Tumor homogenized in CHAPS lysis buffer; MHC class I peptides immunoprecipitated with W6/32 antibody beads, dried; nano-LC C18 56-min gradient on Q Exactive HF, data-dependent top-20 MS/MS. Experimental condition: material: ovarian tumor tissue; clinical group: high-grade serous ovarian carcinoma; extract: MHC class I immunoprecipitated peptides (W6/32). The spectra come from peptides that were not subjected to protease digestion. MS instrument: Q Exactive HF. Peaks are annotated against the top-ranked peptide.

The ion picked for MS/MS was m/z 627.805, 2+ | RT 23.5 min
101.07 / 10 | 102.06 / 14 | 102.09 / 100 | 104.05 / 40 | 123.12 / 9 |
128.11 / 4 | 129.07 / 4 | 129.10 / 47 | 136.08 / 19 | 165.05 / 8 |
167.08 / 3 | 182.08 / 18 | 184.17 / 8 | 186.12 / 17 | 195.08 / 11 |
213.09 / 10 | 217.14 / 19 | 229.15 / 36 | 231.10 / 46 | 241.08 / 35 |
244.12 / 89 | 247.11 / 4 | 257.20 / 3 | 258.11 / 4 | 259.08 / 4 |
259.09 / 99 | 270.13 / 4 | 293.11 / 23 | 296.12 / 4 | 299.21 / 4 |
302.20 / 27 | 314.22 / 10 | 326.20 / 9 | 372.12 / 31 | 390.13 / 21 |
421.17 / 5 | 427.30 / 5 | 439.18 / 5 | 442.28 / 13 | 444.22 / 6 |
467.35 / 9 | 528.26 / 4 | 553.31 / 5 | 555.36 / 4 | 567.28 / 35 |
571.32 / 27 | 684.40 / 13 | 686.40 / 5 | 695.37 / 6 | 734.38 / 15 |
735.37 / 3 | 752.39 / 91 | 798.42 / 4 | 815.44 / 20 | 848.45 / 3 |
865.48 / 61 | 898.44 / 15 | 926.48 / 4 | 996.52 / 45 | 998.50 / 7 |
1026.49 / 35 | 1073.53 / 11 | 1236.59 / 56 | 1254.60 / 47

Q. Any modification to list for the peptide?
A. No.

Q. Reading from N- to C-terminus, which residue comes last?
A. Tyrosine, written Y.

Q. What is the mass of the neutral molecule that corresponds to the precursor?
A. From (m/z − 1.00728) × 2 we get 1253.595 Da.

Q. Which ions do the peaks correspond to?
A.
259.09,b2
752.39,y6
865.48,y7
1254.60,precursor
231.10,a2
996.52,y8
104.05,Imm-M
567.28,y4
241.08,b2-H2O
372.12,b3-H2O
293.11,y2-H2O
390.13,b3
136.08,Imm-Y
182.08,y1
186.12,internal GK
734.38,y6-H2O
102.06,a1
442.28,internal GKKQ
1073.53,b9
314.22,internal GKK
101.07,Imm-Q
695.37,y5
421.17,y3-H2O
439.18,y3
427.30,internal LGKK
299.21,internal LGK
798.42,b7-H2O
258.11,internal QE
926.48,b8-H2O
528.26,b9-H2O(2+)
735.37,y6-NH3
257.20,internal KK
848.45,y7-NH3

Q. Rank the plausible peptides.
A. EEMLGKKQEY 99%